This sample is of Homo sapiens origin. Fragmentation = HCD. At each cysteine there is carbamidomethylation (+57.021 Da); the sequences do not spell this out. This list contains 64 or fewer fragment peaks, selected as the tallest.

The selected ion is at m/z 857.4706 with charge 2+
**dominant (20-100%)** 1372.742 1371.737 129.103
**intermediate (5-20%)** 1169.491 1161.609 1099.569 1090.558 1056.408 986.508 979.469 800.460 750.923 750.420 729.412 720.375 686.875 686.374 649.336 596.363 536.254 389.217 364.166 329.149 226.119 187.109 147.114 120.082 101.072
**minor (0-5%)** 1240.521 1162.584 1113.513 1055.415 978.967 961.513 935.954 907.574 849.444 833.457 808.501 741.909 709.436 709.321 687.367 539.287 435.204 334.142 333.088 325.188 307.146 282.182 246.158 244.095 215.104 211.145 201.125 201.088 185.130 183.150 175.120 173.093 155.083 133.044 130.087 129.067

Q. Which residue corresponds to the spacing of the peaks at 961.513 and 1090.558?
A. Subtraction gives 129.045, which matches the residue mass of glutamate (E) (129.043).

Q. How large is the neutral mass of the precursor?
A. 1712.927 Da; that is (m/z − 1.00728) times 2.

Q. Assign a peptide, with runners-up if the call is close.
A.
* DVKPLAEQIAITAGCK (99%)

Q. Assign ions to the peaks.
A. 101.072 Imm-Q, 129.103 y1-H2O+, 130.087 y1-NH3+, 133.044 Imm-C(cam), 147.114 y1+, 187.109 a2+, 215.104 b2+, 282.182 internal PLA, 307.146 y2+, 325.188 b3-H2O+, 329.149 internal AEQ, 364.166 y3+, 435.204 y4+, 536.254 y5+, 539.287 internal PLAEQ, 649.336 y6+, 686.374 y13++, 686.875 y13++ 13C, 720.375 y7+, 741.909 y14-NH3++, 750.420 y14++, 833.457 y8+, 961.513 y9+, 1090.558 y10+, 1161.609 y11+, 1371.737 y13+, 1372.742 y13+ 13C